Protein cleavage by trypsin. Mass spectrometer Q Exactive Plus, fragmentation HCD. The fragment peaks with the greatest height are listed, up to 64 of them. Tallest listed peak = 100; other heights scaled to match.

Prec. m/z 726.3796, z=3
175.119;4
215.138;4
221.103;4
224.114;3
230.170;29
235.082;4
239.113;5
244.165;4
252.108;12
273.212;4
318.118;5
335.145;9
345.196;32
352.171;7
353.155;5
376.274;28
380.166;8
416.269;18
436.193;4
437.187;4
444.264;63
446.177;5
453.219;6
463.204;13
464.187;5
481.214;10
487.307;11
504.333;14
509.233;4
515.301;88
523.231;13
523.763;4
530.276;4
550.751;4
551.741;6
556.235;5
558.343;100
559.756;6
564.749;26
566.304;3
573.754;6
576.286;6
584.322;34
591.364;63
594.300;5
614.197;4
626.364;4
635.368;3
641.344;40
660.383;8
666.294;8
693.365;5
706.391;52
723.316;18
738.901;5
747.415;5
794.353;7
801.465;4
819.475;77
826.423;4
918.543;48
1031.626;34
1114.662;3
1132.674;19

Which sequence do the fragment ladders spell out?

With a charge of 3+, the precursor at m/z 726.3796 amounts to 2176.117 Da as a neutral molecule.

Starting from water plus a proton (19.018), the y series reads from the C-terminus:
y1 376.274: +357.256 = K(+229.16)
y2 504.333: +128.059 = Q
y3 591.364: +87.031 = S
y4 706.391: +115.027 = D
y5 819.475: +113.084 = L/I
y6 918.543: +99.068 = V
y7 1031.626: +113.083 = L/I
y8 1132.674: +101.048 = T
From the final y ion to the full peptide (MH+): 1044.45 = a stretch of undetermined residues

b ions read from the N-terminal end; the starting point is a proton (1.007):
b1 345.196: +344.189 = D with the terminal +229.16
b2 444.264: +99.068 = V
b3 515.301: +71.037 = A
b4 666.294: +150.993 = C(+47.98)
b5 723.316: +57.022 = G
b6 794.353: +71.037 = A

b 794.353 plus y 1132.674 differs from the neutral mass plus two protons by 251.10 = perhaps H + N (order unknown)

That gives (+229.16)-DVAC(+47.98)GA<251.10>TLVLDSQK(+229.16); these steps do not settle the rest. I and L are not distinguished.

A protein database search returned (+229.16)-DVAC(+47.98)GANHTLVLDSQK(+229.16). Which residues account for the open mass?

251.10: NH, 251.102 by calculation
Its calculated mass is 2176.120 Da, and the precursor gives 2176.117.

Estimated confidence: probable
Fragment matches: internal TL 215.138; internal HT-H2O 221.103; internal NH-CO 224.114; cleaved tag 230.170; internal HT 239.113; internal NH 252.108; internal NHT-H2O 335.145; b1 345.196; internal NHT 353.155; y1 376.274; internal GANH 380.166; a2 416.269; b2 444.264; a3 487.307; y2 504.333; b3 515.301; b8 2+ 523.231; b9-H2O 2+ 564.749; b9 2+ 573.754; y3 591.364; y9-H2O 2+ 626.364; y9 2+ 635.368; b4 666.294; y4 706.391; b5 723.316; y12-H2O 2+ 747.415; b6 794.353; y5-H2O 801.465; y5 819.475; y6 918.543; y7 1031.626; y8-H2O 1114.662; y8 1132.674